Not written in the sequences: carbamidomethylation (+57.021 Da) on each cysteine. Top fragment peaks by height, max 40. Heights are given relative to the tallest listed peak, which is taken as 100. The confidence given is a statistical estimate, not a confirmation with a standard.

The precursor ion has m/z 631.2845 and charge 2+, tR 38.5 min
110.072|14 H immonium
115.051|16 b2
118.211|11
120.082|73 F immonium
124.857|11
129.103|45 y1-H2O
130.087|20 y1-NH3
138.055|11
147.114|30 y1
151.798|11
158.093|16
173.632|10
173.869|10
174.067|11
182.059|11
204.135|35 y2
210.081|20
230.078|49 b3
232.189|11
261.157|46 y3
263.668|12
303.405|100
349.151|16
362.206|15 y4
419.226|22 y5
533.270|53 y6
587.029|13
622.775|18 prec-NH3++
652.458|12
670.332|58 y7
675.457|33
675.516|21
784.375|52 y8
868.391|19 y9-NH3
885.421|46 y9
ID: GGDFTNHNGTGGK, probability 0.99
Modifications: none
Theoretical neutral mass: 1260.5483 Da
Intensity explained: 64%
Order taken from the database: none

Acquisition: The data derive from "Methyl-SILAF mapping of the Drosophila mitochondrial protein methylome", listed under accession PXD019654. The analysed material came from Drosophila melanogaster. enzyme=trypsin. Acquired with HCD fragmentation.